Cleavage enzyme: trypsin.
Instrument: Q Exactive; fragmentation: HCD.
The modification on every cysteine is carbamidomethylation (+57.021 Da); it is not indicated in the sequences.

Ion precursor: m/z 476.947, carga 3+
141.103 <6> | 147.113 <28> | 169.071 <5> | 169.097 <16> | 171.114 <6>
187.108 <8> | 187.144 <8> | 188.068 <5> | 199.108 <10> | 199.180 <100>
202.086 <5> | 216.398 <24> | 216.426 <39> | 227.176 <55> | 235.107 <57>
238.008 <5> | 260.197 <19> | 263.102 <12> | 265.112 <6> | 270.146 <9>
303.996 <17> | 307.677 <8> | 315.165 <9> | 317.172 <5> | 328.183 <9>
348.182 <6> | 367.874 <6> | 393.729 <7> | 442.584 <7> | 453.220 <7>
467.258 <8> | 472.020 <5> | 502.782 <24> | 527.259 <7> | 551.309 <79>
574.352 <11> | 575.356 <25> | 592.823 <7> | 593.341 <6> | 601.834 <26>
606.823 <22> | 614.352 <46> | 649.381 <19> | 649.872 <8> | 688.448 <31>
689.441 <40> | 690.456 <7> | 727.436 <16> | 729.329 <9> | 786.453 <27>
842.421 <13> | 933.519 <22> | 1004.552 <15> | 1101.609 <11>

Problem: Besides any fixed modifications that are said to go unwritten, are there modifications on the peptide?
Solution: No, none.

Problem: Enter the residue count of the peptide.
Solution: 12 residues.

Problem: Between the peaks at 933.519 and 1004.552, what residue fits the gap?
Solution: With a residue mass of 71.037, alanine (A) matches the gap of 71.033.

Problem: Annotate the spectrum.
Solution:
147.113 y1
260.197 y2
187.144 y3++
786.453 y6
393.729 y6++
933.519 y7
1004.552 y8
502.782 y8++
1101.609 y9
551.309 y9++
367.874 y9+++
601.834 y10++
227.176 b2
592.823 y10-H2O++
199.180 a2
141.103 internal-PA-CO
169.097 internal-PA
171.114 internal-TP-CO
199.108 internal-TP
270.146 internal-TPA
527.259 internal-HFEI

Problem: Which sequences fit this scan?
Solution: LLTPAFHFEILK (99%)